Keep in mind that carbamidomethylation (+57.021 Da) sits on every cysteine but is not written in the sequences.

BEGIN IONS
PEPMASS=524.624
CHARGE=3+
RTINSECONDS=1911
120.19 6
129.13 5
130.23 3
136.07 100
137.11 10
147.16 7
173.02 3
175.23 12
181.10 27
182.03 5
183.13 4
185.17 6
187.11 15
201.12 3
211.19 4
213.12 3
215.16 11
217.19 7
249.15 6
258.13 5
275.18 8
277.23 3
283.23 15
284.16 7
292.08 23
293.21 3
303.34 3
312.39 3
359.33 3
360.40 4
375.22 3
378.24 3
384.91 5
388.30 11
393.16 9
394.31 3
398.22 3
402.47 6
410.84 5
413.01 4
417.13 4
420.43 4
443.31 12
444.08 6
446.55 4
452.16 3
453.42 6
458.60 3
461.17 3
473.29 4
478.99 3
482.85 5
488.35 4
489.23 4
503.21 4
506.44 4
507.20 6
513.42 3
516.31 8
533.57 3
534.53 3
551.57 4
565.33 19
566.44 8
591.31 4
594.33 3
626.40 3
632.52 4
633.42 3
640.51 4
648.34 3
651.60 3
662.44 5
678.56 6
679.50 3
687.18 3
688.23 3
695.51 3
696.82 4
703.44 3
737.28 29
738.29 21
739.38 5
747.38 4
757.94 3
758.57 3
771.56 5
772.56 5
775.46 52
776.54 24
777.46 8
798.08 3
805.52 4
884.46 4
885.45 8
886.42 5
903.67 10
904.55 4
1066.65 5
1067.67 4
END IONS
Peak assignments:
* 175.23 = y1 +R
* 565.33 = y4 +YVK
* 283.23 = y4++
* 775.46 = y6 +PL
* 388.30 = y6++
* 903.67 = y7 +Q
* 1066.65 = y8 +Y
* 292.08 = b2 +YQ
* 393.16 = b3 +T
* 136.07 = immonium Y
* 394.31 = b3 iso1
* 566.44 = y4 iso1
* 776.54 = y6 iso1
* 904.55 = y7 iso1
* 1067.67 = y8 iso1
Best match: YQTLYQPLYVKR
Est. probability: 0.99
Competing matches: n/a
Modifications: none | Chemical formula: C75H114N18O19 | Explained intensity: 40% | Bond coverage: 7 of 11 | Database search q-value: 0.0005

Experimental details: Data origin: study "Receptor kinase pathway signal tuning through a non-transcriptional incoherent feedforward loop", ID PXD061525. organism=Arabidopsis thaliana. Recorded for this sample: treatment: CLE45 peptide; material: seedlings; dose: 20 nM; time: 2 h treatment; extract: anti-GFP immunoprecipitate, MAKR5 gel band 60-100 kDa. Proteolysis was carried out with trypsin. Tandem mass spectra were obtained on Orbitrap Fusion. Fragment m/z values are accurate only to about 0.5.